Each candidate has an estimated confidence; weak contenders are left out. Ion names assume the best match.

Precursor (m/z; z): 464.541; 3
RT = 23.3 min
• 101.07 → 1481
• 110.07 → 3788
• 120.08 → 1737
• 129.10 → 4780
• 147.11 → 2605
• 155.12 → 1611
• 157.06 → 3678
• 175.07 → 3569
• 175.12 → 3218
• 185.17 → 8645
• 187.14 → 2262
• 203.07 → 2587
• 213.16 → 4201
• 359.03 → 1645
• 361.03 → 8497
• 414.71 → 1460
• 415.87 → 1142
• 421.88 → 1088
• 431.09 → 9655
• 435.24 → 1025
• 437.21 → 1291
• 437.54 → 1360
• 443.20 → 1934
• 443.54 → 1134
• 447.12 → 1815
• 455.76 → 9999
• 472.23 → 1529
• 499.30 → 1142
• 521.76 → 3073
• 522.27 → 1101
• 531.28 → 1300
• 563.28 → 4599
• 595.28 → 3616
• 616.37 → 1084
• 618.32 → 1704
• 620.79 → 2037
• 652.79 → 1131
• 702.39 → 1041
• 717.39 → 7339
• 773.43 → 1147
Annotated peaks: 175.12 is y1+, 435.24 is y3+, 414.71 is y6++, 472.23 is y7++, 521.76 is y8++, 595.28 is y9++, 652.79 is y10++, 203.07 is b2+, 499.30 is y4-CH4SO+, 563.28 is y9-CH4SO++, 620.79 is y10-CH4SO++, 175.07 is a2+, 101.07 is Imm-Q, 110.07 is Imm-H
Peptide call: SDM[Oxidation]VDHQQLM[Oxidation]R
Reliability: 0.99
Close rivals: none in contention
Modified residues: oxidation on M3 and oxidation on M10
Molecular formula: C54H90N18O21S2
Calculated mass: 1390.5969 Da
Bond coverage: 7 of 10
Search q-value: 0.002
Neutral mass: 1390.601 Da
Residues whose order the peaks leave open: H6-Q8, L9-M10

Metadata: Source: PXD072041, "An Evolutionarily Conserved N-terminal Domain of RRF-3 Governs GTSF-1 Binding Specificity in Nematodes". The study covers Caenorhabditis briggsae and Pristionchus pacificus. The digest was prepared with trypsin. Run on Q Exactive Plus, fragmented with HCD.